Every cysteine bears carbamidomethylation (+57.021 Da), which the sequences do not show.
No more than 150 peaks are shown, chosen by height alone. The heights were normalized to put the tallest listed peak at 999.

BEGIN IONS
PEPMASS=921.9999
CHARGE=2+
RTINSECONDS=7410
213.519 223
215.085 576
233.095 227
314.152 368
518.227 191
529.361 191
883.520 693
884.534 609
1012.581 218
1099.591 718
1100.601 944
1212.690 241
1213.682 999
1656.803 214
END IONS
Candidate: MTVADIISEPLSAIGTPK
Confidence: very likely
Mods: none
Theoretical neutral mass: 1841.9809 Da
Precursor mass error: +2.4 ppm
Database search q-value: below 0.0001
Observed mass: 1841.985 Da
Fragment annotation: 215.09 b2-18 | 233.10 b2 | 314.15 b3-18 | 518.23 b5 | 883.52 y9 | 1012.58 y10 | 1099.59 y11 | 1100.60 y11+i | 1212.69 y12

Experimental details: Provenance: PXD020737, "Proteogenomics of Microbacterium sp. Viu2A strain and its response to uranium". The sample analysed here came from Microbacterium sp. The protease used was trypsin. Data acquired on Q Exactive HF.